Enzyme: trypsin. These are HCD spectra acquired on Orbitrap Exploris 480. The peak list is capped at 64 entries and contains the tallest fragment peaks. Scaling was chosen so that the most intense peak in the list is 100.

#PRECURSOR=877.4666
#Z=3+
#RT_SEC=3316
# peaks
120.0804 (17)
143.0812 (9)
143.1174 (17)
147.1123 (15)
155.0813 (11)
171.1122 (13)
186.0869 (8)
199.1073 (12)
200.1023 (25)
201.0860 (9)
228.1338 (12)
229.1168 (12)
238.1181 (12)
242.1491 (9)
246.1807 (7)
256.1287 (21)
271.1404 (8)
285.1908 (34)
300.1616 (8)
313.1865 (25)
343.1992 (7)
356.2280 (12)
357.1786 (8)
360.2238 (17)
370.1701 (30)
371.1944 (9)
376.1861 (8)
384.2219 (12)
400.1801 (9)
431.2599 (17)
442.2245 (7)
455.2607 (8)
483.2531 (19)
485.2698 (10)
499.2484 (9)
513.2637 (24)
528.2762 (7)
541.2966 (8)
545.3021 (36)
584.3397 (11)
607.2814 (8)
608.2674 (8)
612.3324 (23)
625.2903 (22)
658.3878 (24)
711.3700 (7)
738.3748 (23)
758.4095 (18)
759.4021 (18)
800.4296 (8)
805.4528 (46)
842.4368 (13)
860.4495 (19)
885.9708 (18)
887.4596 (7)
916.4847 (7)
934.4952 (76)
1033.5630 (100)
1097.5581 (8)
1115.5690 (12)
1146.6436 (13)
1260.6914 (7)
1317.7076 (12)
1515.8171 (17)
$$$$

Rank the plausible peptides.
AAGIAEVFTPGTPTGNIVEFINANVK
Match confidence: very high

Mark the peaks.
m/z 120.0804: imm(F)
m/z 143.0812: b2
m/z 143.1174: internal GI-CO
m/z 147.1123: y1
m/z 155.0813: internal PG
m/z 171.1122: internal GI
m/z 186.0869: internal NA
m/z 199.1073: internal TP
m/z 200.1023: b3
m/z 201.0860: internal AE
m/z 228.1338: internal NI
m/z 229.1168: internal EV
m/z 238.1181: internal TPG-H2O
m/z 242.1491: internal AGI
m/z 246.1807: y2
m/z 256.1287: internal TPG
m/z 285.1908: a4
m/z 313.1865: b4
m/z 343.1992: y3-NH3
m/z 356.2280: a5
m/z 357.1786: internal TPGT
m/z 360.2238: y3
m/z 370.1701: internal PTGN
m/z 371.1944: internal GIAE
m/z 376.1861: internal EVF
m/z 384.2219: b5
m/z 431.2599: y4
m/z 483.2531: internal PTGNI
m/z 485.2698: a6
m/z 513.2637: b6
m/z 528.2762: y5-NH3
m/z 545.3021: y5
m/z 584.3397: a7
m/z 612.3324: b7
m/z 658.3878: y6
m/z 758.4095: y14++
m/z 759.4021: b8
m/z 805.4528: y7
m/z 842.4368: b9-H2O
m/z 860.4495: b9
m/z 885.9708: y17++
m/z 916.4847: y8-H2O
m/z 934.4952: y8
m/z 1033.5630: y9
m/z 1097.5581: b12-H2O
m/z 1115.5690: b12
m/z 1146.6436: y10
m/z 1260.6914: y11
m/z 1317.7076: y12
m/z 1515.8171: y14

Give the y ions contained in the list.
y1, y2, y3, y4, y5, y6, y7, y8, y9, y10, y11, y12, y14 and y17.

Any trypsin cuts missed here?
No.

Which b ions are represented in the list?
b2, b3, b4, b5, b6, b7, b8, b9 and b12.

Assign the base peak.
m/z 1033.5630 is labelled y9, which refers to the last 9 residues (VEFINANVK), charge 1+.